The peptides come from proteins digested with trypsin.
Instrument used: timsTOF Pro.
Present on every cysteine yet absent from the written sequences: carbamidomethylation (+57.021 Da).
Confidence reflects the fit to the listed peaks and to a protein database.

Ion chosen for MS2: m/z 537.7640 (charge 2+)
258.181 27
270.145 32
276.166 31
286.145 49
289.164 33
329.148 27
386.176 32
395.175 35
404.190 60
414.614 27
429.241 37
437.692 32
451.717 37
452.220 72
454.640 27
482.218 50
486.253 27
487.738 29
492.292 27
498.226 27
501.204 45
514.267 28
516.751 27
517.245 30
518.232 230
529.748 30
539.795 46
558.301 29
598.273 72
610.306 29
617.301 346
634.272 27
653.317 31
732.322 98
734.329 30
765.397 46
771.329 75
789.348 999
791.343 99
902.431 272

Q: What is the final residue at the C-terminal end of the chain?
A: It is arginine (R).

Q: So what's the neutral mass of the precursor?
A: Using (m/z − 1.00728) × 2, the mass is 1073.513 Da.

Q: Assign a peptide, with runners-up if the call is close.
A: TAIGDVNDGGR
Match probability: 99%

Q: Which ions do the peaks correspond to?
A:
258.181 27 a3
270.145 32 n/a
276.166 31 n/a
286.145 49 n/a
289.164 33 y3
329.148 27 int DVN
386.176 32 y4-H2O
395.175 35 y8 2+
404.190 60 y4
414.614 27 n/a
429.241 37 n/a
437.692 32 n/a
451.717 37 y9 2+
452.220 72 n/a
454.640 27 n/a
482.218 50 n/a
486.253 27 n/a
487.738 29 n/a
492.292 27 n/a
498.226 27 n/a
501.204 45 y5-NH3
514.267 28 n/a
516.751 27 n/a
517.245 30 n/a
518.232 230 y5
529.748 30 n/a
539.795 46 n/a
558.301 29 n/a
598.273 72 n/a
610.306 29 n/a
617.301 346 y6
634.272 27 n/a
653.317 31 b7-H2O
732.322 98 y7
734.329 30 n/a
765.397 46 n/a
771.329 75 y8-H2O
789.348 999 y8
791.343 99 n/a
902.431 272 y9

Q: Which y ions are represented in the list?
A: y3, y4, y5, y6, y7, y8 and y9.

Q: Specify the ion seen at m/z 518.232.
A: The identity of the m/z 518.232 peak is y5: the last 5 residues (NDGGR), charge 1+.

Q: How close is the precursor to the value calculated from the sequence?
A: A theoretical m/z of 537.7624 puts the error at +3.1 ppm.